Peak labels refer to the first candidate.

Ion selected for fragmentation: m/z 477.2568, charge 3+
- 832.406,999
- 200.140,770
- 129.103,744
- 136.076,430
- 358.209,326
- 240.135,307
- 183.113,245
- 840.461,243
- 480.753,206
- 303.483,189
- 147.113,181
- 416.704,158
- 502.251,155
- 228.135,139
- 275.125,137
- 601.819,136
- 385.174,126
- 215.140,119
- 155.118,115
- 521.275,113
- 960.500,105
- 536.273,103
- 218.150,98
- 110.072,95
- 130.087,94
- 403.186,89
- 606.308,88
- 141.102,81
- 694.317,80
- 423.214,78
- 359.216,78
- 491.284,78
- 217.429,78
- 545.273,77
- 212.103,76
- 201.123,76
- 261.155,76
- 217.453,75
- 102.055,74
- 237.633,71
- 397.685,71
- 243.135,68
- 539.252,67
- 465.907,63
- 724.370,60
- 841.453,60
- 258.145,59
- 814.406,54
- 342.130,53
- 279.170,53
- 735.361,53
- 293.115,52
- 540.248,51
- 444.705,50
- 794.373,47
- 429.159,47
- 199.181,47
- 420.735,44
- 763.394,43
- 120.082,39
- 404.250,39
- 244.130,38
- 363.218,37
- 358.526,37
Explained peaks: 147.113 -> y1 | 218.150 -> y2 | 404.250 -> y4 | 491.284 -> y5 | 606.308 -> y6 | 735.361 -> y7 | 832.406 -> y8 | 416.704 -> y8^2 | 960.500 -> y9 | 480.753 -> y9^2 | 545.273 -> y10^2 | 601.819 -> y11^2 | 228.135 -> b2 | 129.103 -> y1-H2O | 130.087 -> y1-NH3 | 201.123 -> y2-NH3 | 237.633 -> y5-NH3^2 | 536.273 -> y10-H2O^2 | 200.140 -> a2 | 215.140 -> int IE-CO | 240.135 -> int EK-H2O | 243.135 -> int IE | 258.145 -> int EK | 342.130 -> int PED | 429.159 -> int PEDS | 102.055 -> Imm-E
Candidates, best first:
1. NLIEKPEDSSVAK: 99%
Modifications: none
Molecular formula: C61H104N16O23
Monoisotopic mass: 1428.7460 Da
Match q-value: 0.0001
Protein's organism: Drosophila melanogaster
Observed mass: 1428.749 Da
Order not fixed by the main ion series: N1-L2, S10-V11

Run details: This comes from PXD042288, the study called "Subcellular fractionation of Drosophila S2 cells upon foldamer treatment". Taxonomy: Drosophila melanogaster. Conditions of this sample: material: cultured cells; medium: Schneider's Drosophila medium; time: 48 h. The digesting enzyme was trypsin. Note that the data were acquired on Q Exactive HF with HCD fragmentation.